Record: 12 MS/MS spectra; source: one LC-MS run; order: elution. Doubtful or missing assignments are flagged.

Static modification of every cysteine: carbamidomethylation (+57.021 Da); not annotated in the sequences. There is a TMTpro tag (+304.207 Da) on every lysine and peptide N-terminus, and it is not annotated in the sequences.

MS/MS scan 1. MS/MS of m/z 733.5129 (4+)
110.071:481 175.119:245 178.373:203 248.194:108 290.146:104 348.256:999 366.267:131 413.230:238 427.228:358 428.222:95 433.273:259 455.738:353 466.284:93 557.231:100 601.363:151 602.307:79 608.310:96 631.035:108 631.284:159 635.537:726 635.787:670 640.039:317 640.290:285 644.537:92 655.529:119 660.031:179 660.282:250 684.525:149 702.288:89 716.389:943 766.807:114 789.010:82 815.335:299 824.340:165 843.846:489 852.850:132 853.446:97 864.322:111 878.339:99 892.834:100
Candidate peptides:
* GAPADHGPEGS[Phospho]GGERHS[Phospho]DT[Phospho]DS[Phospho]DR | 0.65
Fragment annotation:
  110.071 immonium H
  175.119 y1
  290.146 y2
  427.228 b6²⁺
  433.273 b2
  455.738 b7²⁺
  601.363 b4
  716.389 b5
  853.446 b6

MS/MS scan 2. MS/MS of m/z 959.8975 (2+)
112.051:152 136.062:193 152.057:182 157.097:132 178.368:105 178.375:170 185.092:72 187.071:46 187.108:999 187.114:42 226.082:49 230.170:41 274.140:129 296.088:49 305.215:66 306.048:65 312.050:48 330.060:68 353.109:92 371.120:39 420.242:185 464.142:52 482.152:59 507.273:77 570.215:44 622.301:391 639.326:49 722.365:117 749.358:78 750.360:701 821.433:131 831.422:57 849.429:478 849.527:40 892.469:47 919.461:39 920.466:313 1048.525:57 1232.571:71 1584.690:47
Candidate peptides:
* DSDQVAQS[Phospho]DGEESPA | 0.85
* DSDQVAQSDGEES[Phospho]PA | 0.10
Fragment annotation, taking the likeliest candidate:
  157.097 internal-SP-CO
  185.092 internal-SP
  187.071 internal-GE
  187.108 y2
  274.140 y3
  305.215 cleaved tag
  420.242 b1
  507.273 b2
  622.301 b3
  722.365 a4
  750.360 b4
  821.433 a5
  831.422 b5-H2O
  849.429 b5
  892.469 a6
  920.466 b6
  1048.525 b7
  1232.571 b9-H3PO4

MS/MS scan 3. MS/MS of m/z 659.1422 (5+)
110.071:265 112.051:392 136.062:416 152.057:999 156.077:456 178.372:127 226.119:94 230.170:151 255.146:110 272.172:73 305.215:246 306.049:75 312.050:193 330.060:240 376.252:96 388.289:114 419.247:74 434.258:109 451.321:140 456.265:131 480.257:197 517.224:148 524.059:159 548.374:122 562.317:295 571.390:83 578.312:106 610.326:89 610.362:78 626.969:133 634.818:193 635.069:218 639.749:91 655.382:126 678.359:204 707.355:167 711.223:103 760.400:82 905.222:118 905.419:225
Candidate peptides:
* ESGEES[Phospho]PPKKPGEQTHTPQVH | 0.55
* ESGEESPPKKPGEQTHT[Phospho]PQVH | 0.30
Fragment annotation, taking the likeliest candidate:
  110.071 immonium H
  156.077 y1
  255.146 y2
  305.215 cleaved tag
  434.258 b1
  480.257 y4
  578.312 b3
  707.355 b4
  905.419 b6-H3PO4

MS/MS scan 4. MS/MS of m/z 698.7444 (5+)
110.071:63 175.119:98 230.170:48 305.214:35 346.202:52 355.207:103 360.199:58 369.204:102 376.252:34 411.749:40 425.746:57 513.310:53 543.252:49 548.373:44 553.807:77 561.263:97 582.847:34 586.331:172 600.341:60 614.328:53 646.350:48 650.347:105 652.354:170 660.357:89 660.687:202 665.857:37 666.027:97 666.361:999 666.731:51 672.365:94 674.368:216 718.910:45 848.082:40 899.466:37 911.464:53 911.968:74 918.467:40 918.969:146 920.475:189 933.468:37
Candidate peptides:
* AHSHLAEEEGEDKEDSRPPT[Phospho]PVSQR | 0.65
* AHSHLAEEEGEDKEDS[Phospho]RPPTPVSQR | 0.25
Fragment annotation, taking the likeliest candidate:
  110.071 immonium H
  175.119 y1
  305.214 cleaved tag
  360.199 b4-H2O²⁺
  369.204 b4²⁺
  376.252 b1
  425.746 b5²⁺
  513.310 b2
  553.807 y10-H3PO4²⁺
  586.331 y5
  600.341 b3

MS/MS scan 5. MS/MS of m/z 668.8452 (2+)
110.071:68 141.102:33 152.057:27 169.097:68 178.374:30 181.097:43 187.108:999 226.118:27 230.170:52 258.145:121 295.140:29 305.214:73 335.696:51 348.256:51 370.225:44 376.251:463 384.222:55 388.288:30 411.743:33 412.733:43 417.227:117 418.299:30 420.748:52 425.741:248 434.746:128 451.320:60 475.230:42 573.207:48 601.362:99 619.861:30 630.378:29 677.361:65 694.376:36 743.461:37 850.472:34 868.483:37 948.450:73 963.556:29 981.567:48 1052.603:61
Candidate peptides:
* APQS[Phospho]PTLAPA | 0.99
Fragment annotation:
  169.097 y2-H2O
  187.108 y2
  226.118 internal-PQ
  258.145 y3
  305.214 cleaved tag
  348.256 a1
  376.251 b1
  601.362 b3
  619.861 prec-H3PO4²⁺
  868.483 b6-H3PO4
  948.450 b6-H2O
  981.567 b7-H3PO4
  1052.603 b8-H3PO4

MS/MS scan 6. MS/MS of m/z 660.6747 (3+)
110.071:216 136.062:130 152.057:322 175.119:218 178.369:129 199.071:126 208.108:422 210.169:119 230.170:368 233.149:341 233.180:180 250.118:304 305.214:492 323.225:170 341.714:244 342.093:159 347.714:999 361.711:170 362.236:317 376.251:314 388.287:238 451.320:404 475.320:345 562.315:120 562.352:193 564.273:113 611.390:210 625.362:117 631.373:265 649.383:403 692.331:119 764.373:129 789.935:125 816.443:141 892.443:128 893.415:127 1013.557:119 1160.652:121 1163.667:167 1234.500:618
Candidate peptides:
* AVSSPPTS[Phospho]PRPGSAATI | 0.35
* AVSSPPTSPRPGS[Phospho]AATI | 0.35
* AVSSPPT[Phospho]SPRPGSAATI | 0.15
Fragment annotation, taking the likeliest candidate:
  233.149 y2
  305.214 cleaved tag
  376.251 b1
  475.320 b2
  562.352 b3
  631.373 b4-H2O
  649.383 b4
  789.935 b14-H3PO4²⁺
  1013.557 b8-H3PO4

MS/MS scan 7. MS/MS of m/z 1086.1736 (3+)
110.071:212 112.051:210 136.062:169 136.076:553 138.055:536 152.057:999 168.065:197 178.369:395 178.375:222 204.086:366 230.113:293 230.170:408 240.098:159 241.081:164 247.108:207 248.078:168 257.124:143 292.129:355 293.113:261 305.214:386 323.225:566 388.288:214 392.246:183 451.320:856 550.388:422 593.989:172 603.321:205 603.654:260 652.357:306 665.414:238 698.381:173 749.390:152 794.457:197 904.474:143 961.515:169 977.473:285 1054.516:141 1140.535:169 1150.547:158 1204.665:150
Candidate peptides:
* SWGNNNYPQQRPEPYYQQQYTQY | 0.60
Fragment annotation:
  136.076 immonium Y
  292.129 y2-H2O
  293.113 y2-NH3
  305.214 cleaved tag
  392.246 b1
  749.390 b4
  977.473 b6
  1140.535 b7

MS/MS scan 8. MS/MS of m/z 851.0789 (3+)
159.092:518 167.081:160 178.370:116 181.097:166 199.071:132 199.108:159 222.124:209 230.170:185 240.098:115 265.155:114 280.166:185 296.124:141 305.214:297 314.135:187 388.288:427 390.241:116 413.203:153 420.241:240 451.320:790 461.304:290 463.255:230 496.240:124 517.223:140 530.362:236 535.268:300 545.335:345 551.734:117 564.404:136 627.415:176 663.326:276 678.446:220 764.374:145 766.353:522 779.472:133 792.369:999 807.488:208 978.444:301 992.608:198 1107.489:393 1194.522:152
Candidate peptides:
* DDQEWESTS[Phospho]PPKPTVF | 0.90
* DDQEWEST[Phospho]SPPKPTVF | 0.05
Fragment annotation, taking the likeliest candidate:
  159.092 immonium W
  181.097 internal-PT-H2O
  199.108 internal-PT
  265.155 y2
  305.214 cleaved tag
  420.241 b1
  463.255 y4
  530.362 internal-PK
  535.268 b2
  545.335 y7²⁺
  627.415 internal-PPK
  663.326 b3
  764.374 a4
  792.369 b4
  978.444 b5
  992.608 y6
  1107.489 b6
  1194.522 b7

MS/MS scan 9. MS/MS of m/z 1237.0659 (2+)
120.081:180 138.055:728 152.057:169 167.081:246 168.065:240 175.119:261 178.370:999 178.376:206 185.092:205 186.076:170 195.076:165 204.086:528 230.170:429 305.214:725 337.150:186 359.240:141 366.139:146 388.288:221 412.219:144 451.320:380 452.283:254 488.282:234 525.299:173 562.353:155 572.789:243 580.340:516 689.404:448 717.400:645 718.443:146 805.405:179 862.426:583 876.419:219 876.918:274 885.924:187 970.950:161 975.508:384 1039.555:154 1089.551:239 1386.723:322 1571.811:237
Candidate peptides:
* PSFGDS[Phospho]PPLSPIDMDTQER | 0.30
* PSFGDSPPLS[Phospho]PIDMDTQER | 0.15
* PS[Phospho]FGDSPPLSPIDMDTQER | 0.05
Fragment annotation, taking the likeliest candidate:
  120.081 immonium F
  175.119 y1
  305.214 cleaved tag

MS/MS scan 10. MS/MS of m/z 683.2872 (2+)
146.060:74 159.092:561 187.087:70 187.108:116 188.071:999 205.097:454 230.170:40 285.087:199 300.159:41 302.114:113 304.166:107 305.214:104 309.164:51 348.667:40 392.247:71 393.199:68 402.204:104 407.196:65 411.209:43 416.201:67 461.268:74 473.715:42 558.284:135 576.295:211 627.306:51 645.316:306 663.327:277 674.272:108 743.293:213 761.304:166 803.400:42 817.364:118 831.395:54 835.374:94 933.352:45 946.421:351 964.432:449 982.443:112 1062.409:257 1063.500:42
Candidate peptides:
* SS[Phospho]DSWDVW | 0.98
Fragment annotation:
  159.092 immonium W
  187.087 y1-H2O
  205.097 y1
  302.114 internal-WD
  304.166 y2
  305.214 cleaved tag
  392.247 b1
  461.268 b2-H3PO4
  576.295 b3-H3PO4
  663.327 b4-H3PO4
  674.272 b3
  743.293 b4-H2O
  761.304 b4
  964.432 b6-H3PO4
  1062.409 b6
  1063.500 b7-H3PO4

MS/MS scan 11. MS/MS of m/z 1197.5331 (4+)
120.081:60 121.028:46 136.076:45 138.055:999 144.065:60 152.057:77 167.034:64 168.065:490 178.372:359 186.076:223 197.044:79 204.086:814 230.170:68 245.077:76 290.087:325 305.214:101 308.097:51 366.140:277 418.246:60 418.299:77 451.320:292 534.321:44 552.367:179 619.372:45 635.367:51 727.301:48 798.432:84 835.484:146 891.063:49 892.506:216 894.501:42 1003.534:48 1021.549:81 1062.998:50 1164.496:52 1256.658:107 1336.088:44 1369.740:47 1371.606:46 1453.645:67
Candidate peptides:
* SLNFQEDDDTS[Phospho]RETFASDTNEALAS[Phospho]LDEAQEGPGETK isolated at M+1 | 0.10
* SLNFQEDDDTSRETFAS[Phospho]DTNEALAS[Phospho]LDEAQEGPGETK isolated at M+1 | 0.10
* SLNFQEDDDT[Phospho]SRETFASDTNEALAS[Phospho]LDEAQEGPGETK isolated at M+1 | 0.05
* SLNFQEDDDTS[Phospho]RETFAS[Phospho]DTNEALASLDEAQEGPGETK isolated at M+1 | 0.05
Fragment annotation, taking the likeliest candidate:
  120.081 immonium F
  305.214 cleaved tag
  418.246 y5²⁺
  451.320 y1
  552.367 y2
  619.372 b3
  835.484 y5
  892.506 y6
  894.501 b5
  1003.534 y7-H2O
  1021.549 y7
  1164.496 b17²⁺

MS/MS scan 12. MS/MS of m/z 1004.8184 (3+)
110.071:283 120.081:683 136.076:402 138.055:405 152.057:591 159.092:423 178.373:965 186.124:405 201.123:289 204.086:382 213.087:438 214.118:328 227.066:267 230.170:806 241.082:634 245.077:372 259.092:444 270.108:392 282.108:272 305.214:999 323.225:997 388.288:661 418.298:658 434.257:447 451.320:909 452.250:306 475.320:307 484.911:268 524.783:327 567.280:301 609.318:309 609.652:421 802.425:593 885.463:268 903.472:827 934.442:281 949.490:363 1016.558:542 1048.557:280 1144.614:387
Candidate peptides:
* LGPDDTLQGQELSTEPDGPLS[Phospho]VNVF | 0.50
* LGPDDTLQGQELS[Phospho]TEPDGPLSVNVF | 0.25
* LGPDDTLQGQELST[Phospho]EPDGPLSVNVF | 0.15
Fragment annotation, taking the likeliest candidate:
  120.081 immonium F
  270.108 internal-GPD
  305.214 cleaved tag
  418.298 b1
  475.320 b2
  802.425 b5
  885.463 b6-H2O
  903.472 b6
  1016.558 b7
  1144.614 b8

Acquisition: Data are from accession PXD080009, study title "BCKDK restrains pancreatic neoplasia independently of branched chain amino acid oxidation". Species of origin: Mus musculus. Recorded for this sample: material: pancreas tissue; extract: phosphopeptide enrichment (Fe-NTA). For digestion, trypsin was used. Setup: Orbitrap Fusion Lumos, HCD.